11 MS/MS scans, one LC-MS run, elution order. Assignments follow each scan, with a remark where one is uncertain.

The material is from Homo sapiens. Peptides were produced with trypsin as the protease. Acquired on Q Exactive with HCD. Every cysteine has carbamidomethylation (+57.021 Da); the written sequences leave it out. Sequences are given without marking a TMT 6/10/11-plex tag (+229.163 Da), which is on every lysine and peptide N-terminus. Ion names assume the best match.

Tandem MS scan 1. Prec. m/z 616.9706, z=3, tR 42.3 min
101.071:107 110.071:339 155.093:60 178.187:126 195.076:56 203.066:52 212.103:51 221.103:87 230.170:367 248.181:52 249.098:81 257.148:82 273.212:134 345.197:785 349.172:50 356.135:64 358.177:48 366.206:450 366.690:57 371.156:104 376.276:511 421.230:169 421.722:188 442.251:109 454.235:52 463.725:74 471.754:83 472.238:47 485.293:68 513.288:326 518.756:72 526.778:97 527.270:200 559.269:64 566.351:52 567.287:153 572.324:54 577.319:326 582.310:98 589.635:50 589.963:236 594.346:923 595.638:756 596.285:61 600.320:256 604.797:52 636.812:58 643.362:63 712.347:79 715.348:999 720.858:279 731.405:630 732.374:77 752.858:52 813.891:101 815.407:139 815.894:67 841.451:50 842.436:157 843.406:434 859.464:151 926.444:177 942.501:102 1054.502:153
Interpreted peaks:
376.28,y1 +K
594.35,y2 +W(diox)
731.41,y3 +H
366.21,y3(2+)
859.46,y4 +Q
752.86,y10(2+)
345.20,b1 +D
442.25,b2 +P
513.29,b3 +A
600.32,b4 +S
715.35,b5 +D
843.41,b6 +Q
577.32,y2-NH3
841.45,y4-H2O
842.44,y4-NH3
421.72,y4-NH3(2+)
942.50,y5-CH4SO
559.27,y6-NH3(2+)
720.86,y10-CH4SO(2+)
582.31,b4-H2O
926.44,b7-CH4SO
1054.50,b8-CH4SO
485.29,a3
572.32,a4
815.41,a6
595.64,prec-CH4SO(3+)
203.07,internal SD
356.14,internal HW(diox)
371.16,internal PASD
101.07,immonium Q
110.07,immonium H
230.17,cleaved tag
Plausible peptides:
  DPASDQM(ox)QHW(diox)K (high, 90%)

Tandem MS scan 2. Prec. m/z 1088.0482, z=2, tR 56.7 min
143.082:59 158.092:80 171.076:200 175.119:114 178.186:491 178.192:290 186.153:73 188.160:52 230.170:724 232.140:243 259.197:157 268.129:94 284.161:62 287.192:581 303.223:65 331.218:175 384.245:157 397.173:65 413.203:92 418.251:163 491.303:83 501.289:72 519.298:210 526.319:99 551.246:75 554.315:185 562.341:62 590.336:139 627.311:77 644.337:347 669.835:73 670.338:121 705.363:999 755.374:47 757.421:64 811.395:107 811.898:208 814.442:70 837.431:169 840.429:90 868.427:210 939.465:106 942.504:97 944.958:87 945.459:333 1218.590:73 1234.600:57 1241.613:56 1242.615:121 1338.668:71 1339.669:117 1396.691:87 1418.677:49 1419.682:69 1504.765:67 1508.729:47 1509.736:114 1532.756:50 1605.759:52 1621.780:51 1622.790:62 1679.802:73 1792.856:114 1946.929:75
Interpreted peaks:
175.12,y1 +R
232.14,y2 +G
644.34,y6
757.42,y7 +L
814.44,y8 +G
942.50,y9 +Q
1241.61,y12 +P(ox)GE
1338.67,y13 +P
669.84,y13(2+)
1508.73,y15 +P(ox)G
1621.78,y16 +P(ox)
811.40,y16(2+)
944.96,y19(2+) +PP(ox)G
287.19,b1 +G
384.25,b2 +P
554.32,b4 +P(ox)G
837.43,b7 +P(ox)P(ox)G
1418.68,b13
158.09,y1-NH3
627.31,y6-NH3
259.20,a1
526.32,a4
268.13,internal PP(ox)G
284.16,internal GLP(ox)
397.17,internal P(ox)GP(ox)P(ox)
413.20,internal P(ox)GLE
551.25,internal PP(ox)GP(ox)P(ox)G
230.17,cleaved tag
811.90,y16(2+) 13C
1419.68,b13 13C
1622.79,y16 13C
Plausible peptides:
  GPP(ox)GP(ox)P(ox)GPP(ox)GEQGLP(ox)GLEGR (moderate, 70%)

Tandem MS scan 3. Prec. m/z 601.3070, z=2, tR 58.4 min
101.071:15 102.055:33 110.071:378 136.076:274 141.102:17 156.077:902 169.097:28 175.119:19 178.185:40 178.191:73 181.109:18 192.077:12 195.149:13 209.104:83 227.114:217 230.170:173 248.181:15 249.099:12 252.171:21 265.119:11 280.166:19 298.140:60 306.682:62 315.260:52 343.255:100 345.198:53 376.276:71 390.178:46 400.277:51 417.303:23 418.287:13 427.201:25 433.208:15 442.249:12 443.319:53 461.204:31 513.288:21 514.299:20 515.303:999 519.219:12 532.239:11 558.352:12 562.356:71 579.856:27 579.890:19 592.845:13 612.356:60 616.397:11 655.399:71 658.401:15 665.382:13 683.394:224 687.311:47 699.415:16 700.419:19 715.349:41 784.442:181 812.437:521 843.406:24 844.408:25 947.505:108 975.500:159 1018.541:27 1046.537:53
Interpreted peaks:
156.08,y1 +H
227.11,y2 +A
390.18,y3 +Y
519.22,y4 +E
687.31,y6 +PA
343.26,b1 +L
400.28,b2 +G
515.30,b3 +D
612.36,b4 +P
683.39,b5 +A
812.44,b6 +E
975.50,b7 +Y
1046.54,b8 +A
209.10,y2-H2O
665.38,b5-H2O
315.26,a1
655.40,a5
784.44,a6
947.51,a7
1018.54,a8
141.10,internal PA-CO
169.10,internal PA
298.14,internal PAE
461.20,internal PAEY
532.24,internal PAEYA
102.06,immonium E
110.07,immonium H
136.08,immonium Y
230.17,cleaved tag
Plausible peptides:
  LGDPAEYAH (very high, 99%)

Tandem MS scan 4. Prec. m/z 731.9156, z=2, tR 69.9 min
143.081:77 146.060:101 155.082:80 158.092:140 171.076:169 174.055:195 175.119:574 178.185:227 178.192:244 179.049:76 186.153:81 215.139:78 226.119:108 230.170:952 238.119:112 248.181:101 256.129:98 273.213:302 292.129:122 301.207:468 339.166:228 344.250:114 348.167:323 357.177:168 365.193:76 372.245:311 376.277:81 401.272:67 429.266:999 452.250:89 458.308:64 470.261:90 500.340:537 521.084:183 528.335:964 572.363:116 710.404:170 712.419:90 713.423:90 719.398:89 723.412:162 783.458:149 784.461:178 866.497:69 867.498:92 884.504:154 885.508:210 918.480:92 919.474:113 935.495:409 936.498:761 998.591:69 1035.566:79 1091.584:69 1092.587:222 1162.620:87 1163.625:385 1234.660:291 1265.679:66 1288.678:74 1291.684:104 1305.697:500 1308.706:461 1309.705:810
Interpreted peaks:
175.12,y1 +R
365.19,y2 +W(kyn)
935.50,y8
1091.58,y10 +GV
1162.62,y11 +A
301.21,b1 +A
372.25,b2 +A
429.27,b3 +G
528.34,b4 +V
712.42,b6 +PS
783.46,b7 +A
884.50,b8 +T
158.09,y1-NH3
348.17,y2-NH3
866.50,b8-H2O
273.21,a1
344.25,a2
401.27,a3
500.34,a4
238.12,internal PSA-H2O
256.13,internal PSA
357.18,internal PSAT
470.26,internal PSATI
230.17,cleaved tag
Plausible peptides:
  AAGVPSATITW(kyn)R (high, 90%)

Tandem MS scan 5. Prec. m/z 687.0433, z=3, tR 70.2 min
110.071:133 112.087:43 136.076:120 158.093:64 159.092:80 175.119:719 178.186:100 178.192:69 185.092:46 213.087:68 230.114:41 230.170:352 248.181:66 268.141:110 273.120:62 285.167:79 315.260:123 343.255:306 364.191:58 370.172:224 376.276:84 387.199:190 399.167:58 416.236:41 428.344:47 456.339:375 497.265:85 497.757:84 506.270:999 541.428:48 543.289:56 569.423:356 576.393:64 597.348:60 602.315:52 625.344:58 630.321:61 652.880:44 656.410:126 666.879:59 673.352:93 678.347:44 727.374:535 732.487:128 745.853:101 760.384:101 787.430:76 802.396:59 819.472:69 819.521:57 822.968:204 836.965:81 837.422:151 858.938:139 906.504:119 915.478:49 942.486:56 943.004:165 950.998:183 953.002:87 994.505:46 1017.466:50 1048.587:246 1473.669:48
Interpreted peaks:
175.12,y1 +R
387.20,y3 +PD
543.29,y5 +GV
630.32,y6 +S
727.37,y7 +P
364.19,y7(2+)
506.27,y9(2+) +QR
745.85,y13(2+)
802.40,y14(2+) +I
858.94,y15(2+) +L
343.26,b1 +L
456.34,b2 +L
569.42,b3 +I
732.49,b4 +Y
819.52,b5 +S
1048.59,b7 +NN(deam)
666.88,b9(2+) +QR
787.43,b12(2+) +PSG
836.97,b13(2+) +V
943.00,b15(2+) +PD
158.09,y1-NH3
273.12,y2-NH3
370.17,y3-NH3
994.51,y9-NH3
497.27,y9-H2O(2+)
497.76,y9-NH3(2+)
1473.67,y13-NH3
315.26,a1
428.34,a2
541.43,a3
185.09,internal PS
213.09,internal PD
285.17,internal QR
112.09,immonium R-NH3
136.08,immonium Y
230.17,cleaved tag
Plausible peptides:
  LLIYSNN(deam)QRPSGVPDR (very high, 99%)

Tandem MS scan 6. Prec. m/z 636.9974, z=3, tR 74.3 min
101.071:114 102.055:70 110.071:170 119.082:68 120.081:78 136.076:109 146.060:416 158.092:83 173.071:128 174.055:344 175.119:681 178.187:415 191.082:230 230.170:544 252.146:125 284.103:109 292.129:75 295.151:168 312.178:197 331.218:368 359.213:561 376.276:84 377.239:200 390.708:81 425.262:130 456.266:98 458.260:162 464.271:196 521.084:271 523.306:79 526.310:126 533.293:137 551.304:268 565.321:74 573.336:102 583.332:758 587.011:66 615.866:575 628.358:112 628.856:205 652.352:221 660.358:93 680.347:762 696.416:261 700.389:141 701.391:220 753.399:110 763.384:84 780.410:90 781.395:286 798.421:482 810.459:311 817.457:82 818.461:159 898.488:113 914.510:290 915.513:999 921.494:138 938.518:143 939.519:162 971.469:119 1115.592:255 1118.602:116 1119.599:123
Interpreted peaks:
175.12,y1 +R
312.18,y2 +H
425.26,y3 +L
526.31,y4 +T
583.33,y5 +G
696.42,y6 +L
810.46,y7 +N
938.52,y8 +Q
377.24,b1 +F
464.27,b2 +S
551.30,b3 +S
680.35,b4 +E
781.40,b5 +T
971.47,b6 +W(kyn)
158.09,y1-NH3
295.15,y2-NH3
565.32,y5-H2O
921.49,y8-NH3
533.29,b3-H2O
763.38,b5-H2O
523.31,a3
652.35,a4
753.40,a5
101.07,immonium Q
102.06,immonium E
110.07,immonium H
120.08,immonium F
230.17,cleaved tag
939.52,y8 13C
Plausible peptides:
  FSSETW(kyn)QNLGTLHR (high, 90%)

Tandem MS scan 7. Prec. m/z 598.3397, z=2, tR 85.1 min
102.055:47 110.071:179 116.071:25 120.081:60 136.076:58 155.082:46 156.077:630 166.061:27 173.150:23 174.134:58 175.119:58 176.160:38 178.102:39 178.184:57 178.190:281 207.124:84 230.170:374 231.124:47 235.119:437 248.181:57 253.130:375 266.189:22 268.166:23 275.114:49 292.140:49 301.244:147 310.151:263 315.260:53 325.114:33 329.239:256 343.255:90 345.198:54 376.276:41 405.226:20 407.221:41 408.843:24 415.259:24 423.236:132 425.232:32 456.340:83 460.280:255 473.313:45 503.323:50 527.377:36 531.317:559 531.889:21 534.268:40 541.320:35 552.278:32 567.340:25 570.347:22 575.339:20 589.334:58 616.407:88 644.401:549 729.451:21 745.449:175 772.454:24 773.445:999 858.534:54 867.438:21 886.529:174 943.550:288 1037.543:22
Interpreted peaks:
156.08,y1 +H
253.13,y2 +P
310.15,y3 +G
423.24,y4 +L
552.28,y5 +E
867.44,y8 +MAL
329.24,b1 +V
460.28,b2 +M
531.32,b3 +A
644.40,b4 +L
773.45,b5 +E
886.53,b6 +L
943.55,b7 +G
235.12,y2-H2O
292.14,y3-H2O
405.23,y4-H2O
534.27,y5-H2O
301.24,a1
503.32,a3
616.41,a4
745.45,a5
858.53,a6
589.33,prec-H2O(2+)
155.08,internal GP
268.17,internal LGP
102.06,immonium E
110.07,immonium H
230.17,cleaved tag
Plausible peptides:
  VMALELGPH (very high, 99%)

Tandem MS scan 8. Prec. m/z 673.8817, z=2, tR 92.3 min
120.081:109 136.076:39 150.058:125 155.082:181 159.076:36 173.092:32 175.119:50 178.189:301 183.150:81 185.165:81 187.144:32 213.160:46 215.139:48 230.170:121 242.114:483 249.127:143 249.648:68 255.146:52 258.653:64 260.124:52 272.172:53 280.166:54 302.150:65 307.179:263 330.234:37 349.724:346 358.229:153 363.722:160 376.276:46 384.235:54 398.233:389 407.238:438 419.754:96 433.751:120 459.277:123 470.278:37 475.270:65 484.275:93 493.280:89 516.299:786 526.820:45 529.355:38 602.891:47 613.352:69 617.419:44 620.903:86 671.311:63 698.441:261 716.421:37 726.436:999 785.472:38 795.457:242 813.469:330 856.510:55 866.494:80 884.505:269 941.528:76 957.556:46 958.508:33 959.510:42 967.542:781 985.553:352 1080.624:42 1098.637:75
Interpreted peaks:
150.06,y1 +M
249.13,y2 +V
358.23,b1 +Q
459.28,b2 +T
516.30,b3 +G
613.35,b4 +P
726.44,b5 +I
813.47,b6 +S
884.51,b7 +A
985.55,b8 +T
1098.64,b9 +L
795.46,b6-H2O
866.49,b7-H2O
967.54,b8-H2O
1080.62,b9-H2O
330.23,a1
698.44,a5
785.47,a6
856.51,a7
957.56,a8
155.08,internal GP
159.08,internal TG
173.09,internal AT
185.17,internal LV-CO
187.14,internal TL-CO
213.16,internal LV
215.14,internal TL
242.11,internal SAT-H2O
260.12,internal SAT
230.17,cleaved tag
Plausible peptides:
  QTGPISATLVM (very high, 99%)

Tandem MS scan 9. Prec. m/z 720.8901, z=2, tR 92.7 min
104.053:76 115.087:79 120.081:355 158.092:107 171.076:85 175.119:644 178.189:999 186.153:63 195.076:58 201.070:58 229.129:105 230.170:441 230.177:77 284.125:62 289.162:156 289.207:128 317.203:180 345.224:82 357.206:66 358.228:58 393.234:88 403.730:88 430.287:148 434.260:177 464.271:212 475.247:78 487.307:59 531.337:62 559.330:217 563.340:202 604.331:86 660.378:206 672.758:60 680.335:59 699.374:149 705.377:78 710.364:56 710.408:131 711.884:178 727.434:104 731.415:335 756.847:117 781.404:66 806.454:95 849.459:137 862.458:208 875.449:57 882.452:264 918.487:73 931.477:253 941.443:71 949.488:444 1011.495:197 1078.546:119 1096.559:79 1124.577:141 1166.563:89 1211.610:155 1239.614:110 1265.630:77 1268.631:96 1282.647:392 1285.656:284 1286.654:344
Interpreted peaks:
175.12,y1 +R
345.22,y3 +VA
710.36,y6 +MSF
781.40,y7 +A
882.45,y8 +T
1011.50,y9 +E
1124.58,y10 +L
317.20,b1 +S
430.29,b2 +L
559.33,b3 +E
660.38,b4 +T
731.42,b5 +A
862.46,b6 +M
949.49,b7 +S
1096.56,b8 +F
158.09,y1-NH3
229.13,y2-NH3
931.48,b7-H2O
1078.55,b8-H2O
289.21,a1
531.34,a3
711.88,prec-H2O(2+)
104.05,immonium M
120.08,immonium F
230.17,cleaved tag
Plausible peptides:
  SLETAMSFVAR (very high, 99%)

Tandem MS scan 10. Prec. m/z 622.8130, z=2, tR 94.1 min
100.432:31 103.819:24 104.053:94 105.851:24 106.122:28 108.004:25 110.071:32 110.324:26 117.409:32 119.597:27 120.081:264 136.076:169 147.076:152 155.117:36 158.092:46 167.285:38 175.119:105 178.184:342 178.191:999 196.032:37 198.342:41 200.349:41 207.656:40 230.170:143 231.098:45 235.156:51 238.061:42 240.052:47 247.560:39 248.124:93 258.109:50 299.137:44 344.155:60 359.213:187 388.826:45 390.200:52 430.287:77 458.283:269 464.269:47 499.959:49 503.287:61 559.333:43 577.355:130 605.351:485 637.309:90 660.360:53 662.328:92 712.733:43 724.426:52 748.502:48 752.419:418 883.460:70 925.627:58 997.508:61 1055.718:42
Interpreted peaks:
147.08,y1 +Q
248.12,y2 +T
359.21,b1 +E
458.28,b2 +V
605.35,b3 +F
752.42,b4 +F
883.46,b5 +M
997.51,b6 +N
231.10,y2-NH3
344.16,y3-H2O
430.29,a2
577.36,a3
724.43,a4
104.05,immonium M
120.08,immonium F
230.17,cleaved tag
Plausible peptides:
  EVFFMNTQ (very high, 99%)

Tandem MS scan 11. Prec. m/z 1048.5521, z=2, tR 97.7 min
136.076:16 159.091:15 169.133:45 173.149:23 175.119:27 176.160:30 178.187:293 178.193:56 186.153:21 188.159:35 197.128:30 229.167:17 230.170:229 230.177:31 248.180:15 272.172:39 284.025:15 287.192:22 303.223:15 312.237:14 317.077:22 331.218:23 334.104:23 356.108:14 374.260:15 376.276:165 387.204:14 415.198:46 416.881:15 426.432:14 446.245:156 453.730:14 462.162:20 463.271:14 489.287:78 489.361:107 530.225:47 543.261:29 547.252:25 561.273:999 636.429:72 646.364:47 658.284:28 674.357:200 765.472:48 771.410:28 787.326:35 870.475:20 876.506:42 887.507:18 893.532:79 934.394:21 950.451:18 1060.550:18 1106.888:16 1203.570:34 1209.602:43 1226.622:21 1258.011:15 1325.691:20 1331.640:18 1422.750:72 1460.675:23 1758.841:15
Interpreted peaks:
376.28,y1 +K
489.36,y2 +L
636.43,y3 +F
765.47,y4 +E
893.53,y5 +Q
1226.62,y7 +W(diox)D
1325.69,y8 +V
1422.75,y9 +P
331.22,b1 +T
446.25,b2 +D
561.27,b3 +D
674.36,b4 +I
771.41,b5 +P
870.48,b6 +V
1203.57,b8 +W(diox)D
1331.64,b9 +Q
1460.68,b10 +E
876.51,y5-NH3
1209.60,y7-NH3
543.26,b3-H2O
303.22,a1
646.36,a4
169.13,internal PV-CO
197.13,internal PV
334.10,internal W(diox)D
415.20,internal PVW(diox)
462.16,internal W(diox)DQ
530.23,internal PVW(diox)D
658.28,internal PVW(diox)DQ
787.33,internal PVW(diox)DQE
159.09,immonium W
230.17,cleaved tag
Plausible peptides:
  TDDIPVW(diox)DQEFLK (high, 90%)